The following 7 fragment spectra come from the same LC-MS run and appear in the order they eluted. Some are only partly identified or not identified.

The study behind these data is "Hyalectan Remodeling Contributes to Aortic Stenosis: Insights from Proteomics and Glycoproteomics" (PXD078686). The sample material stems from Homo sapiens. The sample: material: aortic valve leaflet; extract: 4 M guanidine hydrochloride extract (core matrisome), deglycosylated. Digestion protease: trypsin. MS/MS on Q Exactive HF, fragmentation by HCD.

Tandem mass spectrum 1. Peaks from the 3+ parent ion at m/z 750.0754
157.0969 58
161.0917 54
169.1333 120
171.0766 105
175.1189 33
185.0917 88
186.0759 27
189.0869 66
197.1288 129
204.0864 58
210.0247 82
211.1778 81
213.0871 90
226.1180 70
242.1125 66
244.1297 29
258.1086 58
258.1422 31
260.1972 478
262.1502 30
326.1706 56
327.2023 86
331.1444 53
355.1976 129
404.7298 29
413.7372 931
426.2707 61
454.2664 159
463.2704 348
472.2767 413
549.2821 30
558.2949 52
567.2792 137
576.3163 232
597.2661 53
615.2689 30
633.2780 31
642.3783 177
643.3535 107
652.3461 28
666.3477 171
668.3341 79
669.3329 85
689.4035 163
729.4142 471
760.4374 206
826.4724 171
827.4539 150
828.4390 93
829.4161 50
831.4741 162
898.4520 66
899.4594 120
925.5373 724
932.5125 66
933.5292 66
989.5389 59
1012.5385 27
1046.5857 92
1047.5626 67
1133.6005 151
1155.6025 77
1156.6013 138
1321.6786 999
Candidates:
- VFPLAPSSKSTSGGTAALGC[Carbamidomethyl]LVK (90%)
Mods: carbamidomethylation on C20 | Elemental formula: C99H166N26O31S | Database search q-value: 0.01 | Peptide ends: one end was not made by the enzyme | Residues whose order the peaks leave open: V1-K9, S10-T11, G19-K23
Assigned peaks:
157.0969 58 ?
161.0917 54 ?
169.1333 120 ?
171.0766 105 ?
175.1189 33 ?
185.0917 88 ?
186.0759 27 ?
189.0869 66 ?
197.1288 129 ?
204.0864 58 ?
210.0247 82 ?
211.1778 81 ?
213.0871 90 ?
226.1180 70 int TAA-H2O
242.1125 66 ?
244.1297 29 int TAA
258.1086 58 ?
258.1422 31 ?
260.1972 478 ?
262.1502 30 ?
326.1706 56 ?
327.2023 86 ?
331.1444 53 int LGC[Carbamidomethyl]
355.1976 129 ?
404.7298 29 ?
413.7372 931 ?
426.2707 61 ?
454.2664 159 ?
463.2704 348 ?
472.2767 413 ?
549.2821 30 ?
558.2949 52 y_12-H2O++
567.2792 137 ?
576.3163 232 y_5+
597.2661 53 ?
615.2689 30 ?
633.2780 31 ?
642.3783 177 ?
643.3535 107 ?
652.3461 28 y_14-H2O++
666.3477 171 ?
668.3341 79 ?
669.3329 85 ?
689.4035 163 y_6+
729.4142 471 ?
760.4374 206 y_7+
826.4724 171 ?
827.4539 150 ?
828.4390 93 b_18-NH3++
829.4161 50 ?
831.4741 162 y_8+
898.4520 66 ?
899.4594 120 ?
925.5373 724 ?
932.5125 66 y_9+
933.5292 66 ?
989.5389 59 y_10+
1012.5385 27 ?
1046.5857 92 y_11+
1047.5626 67 ?
1133.6005 151 y_12+
1155.6025 77 ?
1156.6013 138 ?
1321.6786 999 y_14+

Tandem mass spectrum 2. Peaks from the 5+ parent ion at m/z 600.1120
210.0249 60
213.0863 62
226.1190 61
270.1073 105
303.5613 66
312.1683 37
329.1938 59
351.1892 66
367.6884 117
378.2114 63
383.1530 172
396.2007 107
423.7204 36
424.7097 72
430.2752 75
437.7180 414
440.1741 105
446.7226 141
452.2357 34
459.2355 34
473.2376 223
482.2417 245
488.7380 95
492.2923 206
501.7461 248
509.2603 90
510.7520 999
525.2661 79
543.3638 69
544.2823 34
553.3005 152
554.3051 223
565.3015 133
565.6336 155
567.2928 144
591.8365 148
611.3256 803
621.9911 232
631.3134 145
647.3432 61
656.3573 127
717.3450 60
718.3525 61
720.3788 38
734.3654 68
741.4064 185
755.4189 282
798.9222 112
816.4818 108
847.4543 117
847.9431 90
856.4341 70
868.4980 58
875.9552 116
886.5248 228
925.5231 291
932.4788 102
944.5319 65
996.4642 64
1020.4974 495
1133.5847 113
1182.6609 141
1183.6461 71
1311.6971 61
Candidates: no peptide assigned

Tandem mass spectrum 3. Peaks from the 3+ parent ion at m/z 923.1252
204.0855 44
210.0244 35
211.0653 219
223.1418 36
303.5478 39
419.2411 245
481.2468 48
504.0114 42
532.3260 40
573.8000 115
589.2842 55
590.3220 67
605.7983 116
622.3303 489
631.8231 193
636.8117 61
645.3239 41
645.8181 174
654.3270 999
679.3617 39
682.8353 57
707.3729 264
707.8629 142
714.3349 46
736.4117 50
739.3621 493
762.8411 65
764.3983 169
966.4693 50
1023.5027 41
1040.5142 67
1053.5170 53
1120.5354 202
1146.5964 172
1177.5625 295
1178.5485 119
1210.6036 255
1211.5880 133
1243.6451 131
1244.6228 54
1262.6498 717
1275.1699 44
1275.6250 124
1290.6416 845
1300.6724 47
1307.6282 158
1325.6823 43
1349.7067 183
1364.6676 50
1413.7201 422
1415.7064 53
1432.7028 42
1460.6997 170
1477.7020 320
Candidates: unidentified

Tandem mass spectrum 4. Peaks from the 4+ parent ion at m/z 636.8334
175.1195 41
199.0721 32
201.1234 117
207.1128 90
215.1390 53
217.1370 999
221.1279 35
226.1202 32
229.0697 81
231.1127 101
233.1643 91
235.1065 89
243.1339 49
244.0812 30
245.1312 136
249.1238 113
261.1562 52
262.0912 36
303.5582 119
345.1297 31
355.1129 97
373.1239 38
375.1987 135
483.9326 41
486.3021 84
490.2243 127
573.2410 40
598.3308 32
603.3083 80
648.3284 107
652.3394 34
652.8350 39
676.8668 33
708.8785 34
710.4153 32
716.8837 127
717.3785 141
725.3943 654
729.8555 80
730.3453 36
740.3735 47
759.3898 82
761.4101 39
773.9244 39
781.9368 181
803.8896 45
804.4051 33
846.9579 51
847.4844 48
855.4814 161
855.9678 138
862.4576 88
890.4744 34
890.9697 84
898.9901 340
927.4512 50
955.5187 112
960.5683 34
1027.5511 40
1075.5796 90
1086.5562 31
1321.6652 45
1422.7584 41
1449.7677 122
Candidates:
- MIEN[Deamidated]GSLSFLPTLRELHLDNNK via the M+2 peak (70%)
- MIENGSLSFLPTLRELHLDNNK via the M+3 peak (20%)
A deamidated peptide is hard to tell from a heavier isotope of the unmodified one.
Assigned peaks (first sequence):
175.1195 41 ?
199.0721 32 ?
201.1234 117 int SL
207.1128 90 int SF-CO
215.1390 53 int TL
217.1370 999 a_2+
221.1279 35 ?
226.1202 32 ?
229.0697 81 ?
231.1127 101 ?
233.1643 91 ?
235.1065 89 int SF
243.1339 49 int IE
244.0812 30 ?
245.1312 136 b_2+
249.1238 113 ?
261.1562 52 y_2+
262.0912 36 ?
303.5582 119 ?
345.1297 31 ?
355.1129 97 ?
373.1239 38 ?
375.1987 135 y_3+
483.9326 41 y_12+++
486.3021 84 ?
490.2243 127 y_4+
573.2410 40 ?
598.3308 32 ?
603.3083 80 y_5+
648.3284 107 ?
652.3394 34 ?
652.8350 39 ?
676.8668 33 y_11++
708.8785 34 ?
710.4153 32 int PTLREL
716.8837 127 y_12-NH3++
717.3785 141 ?
725.3943 654 y_12++
729.8555 80 ?
730.3453 36 ?
740.3735 47 y_6+
759.3898 82 ?
761.4101 39 ?
773.9244 39 ?
781.9368 181 y_13++
803.8896 45 ?
804.4051 33 ?
846.9579 51 y_14-NH3++
847.4844 48 ?
855.4814 161 y_14++
855.9678 138 ?
862.4576 88 ?
890.4744 34 y_15-NH3++
890.9697 84 y_15-NH3++ M+1
898.9901 340 y_15++
927.4512 50 ?
955.5187 112 y_16++
960.5683 34 ?
1027.5511 40 y_18++
1075.5796 90 ?
1086.5562 31 ?
1321.6652 45 ?
1422.7584 41 ?
1449.7677 122 y_12+

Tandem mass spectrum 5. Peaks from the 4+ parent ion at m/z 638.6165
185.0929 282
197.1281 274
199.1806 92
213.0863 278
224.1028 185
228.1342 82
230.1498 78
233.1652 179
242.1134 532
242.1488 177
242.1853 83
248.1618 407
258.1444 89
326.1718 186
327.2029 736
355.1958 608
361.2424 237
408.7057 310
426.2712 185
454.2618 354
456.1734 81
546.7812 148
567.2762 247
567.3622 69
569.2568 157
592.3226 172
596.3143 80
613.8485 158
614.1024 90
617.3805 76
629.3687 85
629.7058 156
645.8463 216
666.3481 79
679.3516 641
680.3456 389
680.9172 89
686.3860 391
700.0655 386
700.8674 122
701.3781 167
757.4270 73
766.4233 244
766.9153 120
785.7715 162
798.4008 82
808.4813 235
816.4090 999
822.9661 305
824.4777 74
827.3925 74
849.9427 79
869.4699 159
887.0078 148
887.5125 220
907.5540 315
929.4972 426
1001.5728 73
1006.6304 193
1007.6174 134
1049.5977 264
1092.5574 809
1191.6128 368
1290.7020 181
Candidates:
- VPSGLPDLKLLQVVYLHSNN[Deamidated]ITK via the M+2 peak (35%)
- VPSGLPDLKLLQVVYLHSN[Deamidated]NITK via the M+2 peak (10%)
- VPSGLPDLKLLQVVYLHSNNITK via the M+3 peak (10%)
A deamidated peptide is hard to tell from a heavier isotope of the unmodified one.
Assigned peaks (first sequence):
185.0929 282 ?
197.1281 274 b_2+
199.1806 92 ?
213.0863 278 ?
224.1028 185 ?
228.1342 82 ?
230.1498 78 y_2-H2O+
233.1652 179 ?
242.1134 532 ?
242.1488 177 ?
242.1853 83 ?
248.1618 407 y_2+
258.1444 89 ?
326.1718 186 ?
327.2029 736 ?
355.1958 608 ?
361.2424 237 y_3+
408.7057 310 ?
426.2712 185 a_5+
454.2618 354 b_5+
456.1734 81 ?
546.7812 148 ?
567.2762 247 ?
567.3622 69 ?
569.2568 157 ?
592.3226 172 ?
596.3143 80 ?
613.8485 158 ?
614.1024 90 ?
617.3805 76 ?
629.3687 85 ?
629.7058 156 ?
645.8463 216 ?
666.3481 79 b_7+
679.3516 641 ?
680.3456 389 ?
680.9172 89 b_13++
686.3860 391 ?
700.0655 386 ?
700.8674 122 ?
701.3781 167 ?
757.4270 73 ?
766.4233 244 ?
766.9153 120 ?
785.7715 162 ?
798.4008 82 ?
808.4813 235 ?
816.4090 999 ?
822.9661 305 ?
824.4777 74 ?
827.3925 74 ?
849.9427 79 ?
869.4699 159 ?
887.0078 148 ?
887.5125 220 ?
907.5540 315 ?
929.4972 426 ?
1001.5728 73 ?
1006.6304 193 ?
1007.6174 134 ?
1049.5977 264 ?
1092.5574 809 ?
1191.6128 368 ?
1290.7020 181 ?

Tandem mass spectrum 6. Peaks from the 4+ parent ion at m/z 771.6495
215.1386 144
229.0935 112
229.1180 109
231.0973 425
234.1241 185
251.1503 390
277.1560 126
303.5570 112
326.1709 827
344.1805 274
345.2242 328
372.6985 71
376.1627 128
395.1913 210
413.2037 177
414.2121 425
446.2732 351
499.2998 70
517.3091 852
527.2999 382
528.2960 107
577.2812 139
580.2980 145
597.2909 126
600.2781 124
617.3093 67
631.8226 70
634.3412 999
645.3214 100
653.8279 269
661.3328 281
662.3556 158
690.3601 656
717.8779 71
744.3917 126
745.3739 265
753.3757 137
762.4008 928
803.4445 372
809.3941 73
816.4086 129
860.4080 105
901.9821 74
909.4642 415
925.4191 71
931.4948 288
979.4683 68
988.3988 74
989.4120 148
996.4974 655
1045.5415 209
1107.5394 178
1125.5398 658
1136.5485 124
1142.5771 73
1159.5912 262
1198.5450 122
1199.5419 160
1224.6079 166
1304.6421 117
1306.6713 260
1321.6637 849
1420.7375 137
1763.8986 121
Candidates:
- IHYLYLQNNFITELPVESFQN[Deamidated]ATGLR via the M+2 peak (65%)
- IHYLYLQNNFITELPVESFQNATGLR via the M+3 peak (15%)
- IHYLYLQNNFITELPVESFQ[Deamidated]NATGLR via the M+2 peak (10%)
A deamidated peptide is hard to tell from a heavier isotope of the unmodified one.
Assigned peaks (first sequence):
215.1386 144 ?
229.0935 112 ?
229.1180 109 ?
231.0973 425 ?
234.1241 185 ?
251.1503 390 b_2+
277.1560 126 ?
303.5570 112 ?
326.1709 827 int PVE
344.1805 274 int ITE
345.2242 328 y_3+
372.6985 71 ?
376.1627 128 int NNF
395.1913 210 ?
413.2037 177 int PVES
414.2121 425 b_3+
446.2732 351 y_4+
499.2998 70 y_5-H2O+
517.3091 852 y_5+
527.2999 382 b_4+
528.2960 107 ?
577.2812 139 ?
580.2980 145 b_9++
597.2909 126 ?
600.2781 124 ?
617.3093 67 ?
631.8226 70 ?
634.3412 999 ?
645.3214 100 b_10-NH3++
653.8279 269 b_10++
661.3328 281 ?
662.3556 158 ?
690.3601 656 b_5+
717.8779 71 ?
744.3917 126 ?
745.3739 265 ?
753.3757 137 ?
762.4008 928 ?
803.4445 372 b_6+
809.3941 73 ?
816.4086 129 b_13-H2O++
860.4080 105 ?
901.9821 74 ?
909.4642 415 ?
925.4191 71 ?
931.4948 288 b_7+
979.4683 68 ?
988.3988 74 ?
989.4120 148 ?
996.4974 655 ?
1045.5415 209 b_8+
1107.5394 178 ?
1125.5398 658 ?
1136.5485 124 ?
1142.5771 73 b_9-NH3+
1159.5912 262 b_9+
1198.5450 122 ?
1199.5419 160 ?
1224.6079 166 ?
1304.6421 117 ?
1306.6713 260 b_10+
1321.6637 849 ?
1420.7375 137 ?
1763.8986 121 ?

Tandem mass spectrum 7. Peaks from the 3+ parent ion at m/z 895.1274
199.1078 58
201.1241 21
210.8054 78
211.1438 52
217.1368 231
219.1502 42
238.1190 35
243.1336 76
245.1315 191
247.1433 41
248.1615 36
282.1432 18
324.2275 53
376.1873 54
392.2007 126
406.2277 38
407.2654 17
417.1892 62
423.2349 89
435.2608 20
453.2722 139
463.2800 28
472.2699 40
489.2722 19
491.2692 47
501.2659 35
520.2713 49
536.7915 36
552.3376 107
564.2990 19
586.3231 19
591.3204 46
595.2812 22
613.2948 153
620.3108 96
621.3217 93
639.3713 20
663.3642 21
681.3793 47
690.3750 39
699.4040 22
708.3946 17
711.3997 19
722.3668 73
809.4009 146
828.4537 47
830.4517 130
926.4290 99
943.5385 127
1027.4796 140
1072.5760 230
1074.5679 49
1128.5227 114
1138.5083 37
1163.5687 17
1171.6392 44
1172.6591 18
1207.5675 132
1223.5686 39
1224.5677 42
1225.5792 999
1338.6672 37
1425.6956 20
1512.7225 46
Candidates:
- MLFVEPILEVSSLPTTN[Deamidated]STTNSATK via the M+2 peak (85%)
Mods: deamidation on N17 | Elemental formula: C117H193N27O42S | Residues whose order the peaks leave open: M1-L2, P6-I7, S11-L13, P14-N17, S22-A23, T24-K25
Assigned peaks:
199.1078 58 ?
201.1241 21 ?
210.8054 78 ?
211.1438 52 ?
217.1368 231 a_2+
219.1502 42 ?
238.1190 35 ?
243.1336 76 ?
245.1315 191 b_2+
247.1433 41 ?
248.1615 36 y_2+
282.1432 18 ?
324.2275 53 int PIL
376.1873 54 int FVE
392.2007 126 b_3+
406.2277 38 y_4+
407.2654 17 ?
417.1892 62 ?
423.2349 89 ?
435.2608 20 ?
453.2722 139 int EPIL
463.2800 28 ?
472.2699 40 ?
489.2722 19 int LFVE
491.2692 47 b_4+
501.2659 35 ?
520.2713 49 y_5+
536.7915 36 ?
552.3376 107 int PILEV
564.2990 19 ?
586.3231 19 ?
591.3204 46 ?
595.2812 22 ?
613.2948 153 ?
620.3108 96 b_5+
621.3217 93 y_6+
639.3713 20 int PILEVS
663.3642 21 ?
681.3793 47 ?
690.3750 39 ?
699.4040 22 ?
708.3946 17 ?
711.3997 19 ?
722.3668 73 y_7+
809.4009 146 y_8+
828.4537 47 ?
830.4517 130 b_7+
926.4290 99 ?
943.5385 127 b_8+
1027.4796 140 ?
1072.5760 230 b_9+
1074.5679 49 ?
1128.5227 114 ?
1138.5083 37 ?
1163.5687 17 ?
1171.6392 44 b_10+
1172.6591 18 ?
1207.5675 132 ?
1223.5686 39 y_12+
1224.5677 42 y_12+ M+1
1225.5792 999 y_12+ M+2
1338.6672 37 ?
1425.6956 20 ?
1512.7225 46 ?